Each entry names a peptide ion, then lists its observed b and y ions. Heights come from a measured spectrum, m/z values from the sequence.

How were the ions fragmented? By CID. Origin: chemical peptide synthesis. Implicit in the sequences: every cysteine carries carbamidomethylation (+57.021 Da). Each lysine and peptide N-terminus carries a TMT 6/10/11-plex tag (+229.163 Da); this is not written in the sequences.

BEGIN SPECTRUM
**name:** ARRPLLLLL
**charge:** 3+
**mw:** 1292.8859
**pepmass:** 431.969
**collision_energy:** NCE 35
m/z (Th) & INTENSITY & label \\
132.10 & 5 & y1 \\
245.19 & 5 & y2 \\
307.21 & 3 & b3 2+ \\
412.28 & 2 & b5 2+ \\
468.82 & 15 & b6 2+ \\
525.36 & 98 & b7 2+ \\
581.90 & 100 & b8 2+ \\
584.44 & 1 & y5 \\
END SPECTRUM

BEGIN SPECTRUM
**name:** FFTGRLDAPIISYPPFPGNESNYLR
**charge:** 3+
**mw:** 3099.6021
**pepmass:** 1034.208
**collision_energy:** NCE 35
m/z (Th) & INTENSITY & label \\
377.24 & 2 & b1 \\
419.74 & 1 & b5 2+ \\
524.31 & 1 & b2 \\
525.25 & 6 & y9 2+ \\
533.80 & 33 & b7 2+ \\
565.31 & 1 & y4 \\
569.32 & 6 & b8 2+ \\
598.79 & 3 & y10 2+ \\
617.84 & 5 & b9 2+ \\
625.35 & 1 & b3 \\
647.31 & 2 & y11 2+ \\
652.34 & 6 & y5 \\
674.38 & 13 & b10 2+ \\
682.38 & 1 & b4 \\
695.84 & 100 & y12 2+ \\
730.93 & 15 & b11 2+ \\
774.44 & 32 & b12 2+ \\
777.37 & 3 & y13 2+ \\
781.38 & 2 & y6 \\
820.89 & 1 & y14 2+ \\
838.48 & 2 & b5 \\
855.97 & 40 & b13 2+ \\
877.43 & 1 & y15 2+ \\
895.43 & 5 & y7 \\
904.50 & 16 & b14 2+ \\
933.97 & 1 & y16 2+ \\
951.56 & 2 & b6 \\
952.45 & 6 & y8 \\
982.50 & 2 & y17 2+ \\
1018.02 & 2 & y18 2+ \\
1049.50 & 27 & y9 \\
1066.59 & 8 & b7 \\
1103.60 & 1 & b18 2+ \\
1132.07 & 1 & y20 2+ \\
1137.63 & 5 & b8 \\
1196.57 & 6 & y10 \\
1210.12 & 2 & y21 2+ \\
1225.14 & 3 & b20 2+ \\
1234.68 & 1 & b9 \\
1238.63 & 2 & y22 2+ \\
1289.16 & 1 & y23 2+ \\
1293.62 & 31 & y11 \\
1325.68 & 2 & b22 2+ \\
1347.76 & 3 & b10 \\
1362.69 & 5 & y24 2+ \\
1390.68 & 90 & y12 \\
1407.21 & 1 & b23 2+ \\
1460.85 & 5 & b11 \\
1463.75 & 6 & b24 2+ \\
1547.88 & 6 & b12 \\
1553.74 & 5 & y13 \\
1640.77 & 6 & y14 \\
1710.94 & 36 & b13 \\
1753.85 & 2 & y15 \\
1963.99 & 2 & y17 \\
END SPECTRUM

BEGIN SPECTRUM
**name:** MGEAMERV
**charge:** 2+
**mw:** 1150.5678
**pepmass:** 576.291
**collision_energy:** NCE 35
m/z (Th) & INTENSITY & label \\
274.19 & 33 & y2 \\
361.21 & 22 & b1 \\
517.75 & 89 & b7 2+ \\
547.27 & 89 & b3 \\
605.31 & 67 & y5 \\
618.31 & 44 & b4 \\
749.35 & 56 & b5 \\
791.37 & 44 & y7 \\
878.39 & 100 & b6 \\
END SPECTRUM

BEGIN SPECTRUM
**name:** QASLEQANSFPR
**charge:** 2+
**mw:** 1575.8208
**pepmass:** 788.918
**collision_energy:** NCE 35
m/z (Th) & INTENSITY & label \\
272.17 & 10 & y2 \\
358.23 & 61 & b1 \\
419.24 & 10 & y3 \\
429.27 & 40 & b2 \\
474.73 & 4 & y8 2+ \\
506.27 & 19 & y4 \\
516.30 & 37 & b3 \\
620.32 & 19 & y5 \\
629.38 & 37 & b4 \\
691.35 & 33 & y6 \\
758.42 & 89 & b5 \\
819.41 & 79 & y7 \\
886.48 & 39 & b6 \\
948.45 & 41 & y8 \\
957.52 & 30 & b7 \\
1061.54 & 35 & y9 \\
1071.56 & 21 & b8 \\
1148.57 & 75 & y10 \\
1158.60 & 21 & b9 \\
1219.61 & 100 & y11 \\
1305.66 & 27 & b10 \\
1402.72 & 11 & b11 \\
END SPECTRUM

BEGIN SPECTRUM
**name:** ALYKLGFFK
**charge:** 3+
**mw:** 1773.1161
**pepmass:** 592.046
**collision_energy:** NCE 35
m/z (Th) & INTENSITY & label \\
301.21 & 27 & b1 \\
376.28 & 28 & y1 \\
414.29 & 25 & b2 \\
467.81 & 61 & b4 2+ \\
523.34 & 43 & y2 \\
524.35 & 91 & b5 2+ \\
552.86 & 45 & b6 2+ \\
577.35 & 30 & b3 \\
599.39 & 20 & y6 2+ \\
626.40 & 53 & b7 2+ \\
670.41 & 24 & y3 \\
680.92 & 71 & y7 2+ \\
699.93 & 32 & b8 2+ \\
727.43 & 71 & y4 \\
737.47 & 100 & y8 2+ \\
840.52 & 32 & y5 \\
934.61 & 3 & b4 \\
1047.70 & 3 & b5 \\
1104.72 & 2 & b6 \\
1197.78 & 1 & y6 \\
1251.79 & 2 & b7 \\
1398.85 & 1 & b8 \\
END SPECTRUM

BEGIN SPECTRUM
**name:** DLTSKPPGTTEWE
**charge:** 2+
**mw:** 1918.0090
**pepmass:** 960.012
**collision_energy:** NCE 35
m/z (Th) & INTENSITY & label \\
345.20 & 11 & b1 \\
458.28 & 6 & b2 \\
550.84 & 2 & b6 2+ \\
559.33 & 6 & b3 \\
599.37 & 1 & b7 2+ \\
627.88 & 5 & b8 2+ \\
646.36 & 5 & b4 \\
665.28 & 1 & y5 \\
678.40 & 12 & b9 2+ \\
728.92 & 10 & b10 2+ \\
787.92 & 2 & y12 2+ \\
793.45 & 89 & b11 2+ \\
819.35 & 8 & y7 \\
886.49 & 44 & b12 2+ \\
916.40 & 100 & y8 \\
1003.62 & 63 & b5 \\
1100.67 & 4 & b6 \\
1254.75 & 1 & b8 \\
1273.66 & 6 & y9 \\
1355.79 & 2 & b9 \\
1360.69 & 6 & y10 \\
1461.74 & 5 & y11 \\
1574.83 & 7 & y12 \\
1585.88 & 2 & b11 \\
END SPECTRUM

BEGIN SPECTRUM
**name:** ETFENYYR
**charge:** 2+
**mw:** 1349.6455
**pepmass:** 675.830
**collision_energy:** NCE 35
m/z (Th) & INTENSITY & label \\
338.18 & 7 & y2 \\
359.21 & 35 & b1 \\
460.26 & 19 & b2 \\
501.25 & 9 & y3 \\
607.33 & 31 & b3 \\
615.29 & 100 & y4 \\
736.37 & 96 & b4 \\
744.33 & 11 & y5 \\
850.41 & 72 & b5 \\
891.40 & 21 & y6 \\
992.45 & 66 & y7 \\
1013.48 & 80 & b6 \\
1176.54 & 48 & b7 \\
END SPECTRUM